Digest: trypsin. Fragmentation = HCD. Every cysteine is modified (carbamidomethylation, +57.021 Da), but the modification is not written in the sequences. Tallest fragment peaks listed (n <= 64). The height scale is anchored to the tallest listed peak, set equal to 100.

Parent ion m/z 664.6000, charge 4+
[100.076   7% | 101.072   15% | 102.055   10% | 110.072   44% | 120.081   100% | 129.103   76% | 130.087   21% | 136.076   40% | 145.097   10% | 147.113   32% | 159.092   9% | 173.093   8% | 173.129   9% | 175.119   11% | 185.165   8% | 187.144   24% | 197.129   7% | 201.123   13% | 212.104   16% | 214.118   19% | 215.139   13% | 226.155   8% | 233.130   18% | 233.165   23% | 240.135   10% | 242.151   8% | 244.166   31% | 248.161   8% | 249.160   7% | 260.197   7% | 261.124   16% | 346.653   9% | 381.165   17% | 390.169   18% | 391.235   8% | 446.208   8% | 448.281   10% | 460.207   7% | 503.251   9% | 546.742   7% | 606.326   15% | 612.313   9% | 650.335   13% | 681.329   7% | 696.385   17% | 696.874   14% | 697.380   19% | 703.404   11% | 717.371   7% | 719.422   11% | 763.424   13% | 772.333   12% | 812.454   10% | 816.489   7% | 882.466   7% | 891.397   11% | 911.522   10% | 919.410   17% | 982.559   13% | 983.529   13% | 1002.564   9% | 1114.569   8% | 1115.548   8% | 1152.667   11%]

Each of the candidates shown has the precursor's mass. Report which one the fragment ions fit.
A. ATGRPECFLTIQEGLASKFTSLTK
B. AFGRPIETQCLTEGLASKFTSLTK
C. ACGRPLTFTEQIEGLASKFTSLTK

A

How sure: 99%
Peak labels: {"y1": 147.11, "y2": 248.16, "y4": 448.28, "y8": 911.52, "y9": 982.56, "y11": 1152.67, "y15^2": 812.45, "b2": 173.09, "b6": 612.31, "b8": 919.41, "b8^2": 460.21, "y1-18": 129.10, "y1-17": 130.09, "y13-17^2": 696.87, "b3-18": 212.10, "b5-18^2": 233.13, "a2": 145.10, "int(GLA)": 242.15, "imm Q": 101.07, "imm E": 102.06, "imm F": 120.08, "y13-17^2 M+1": 697.38}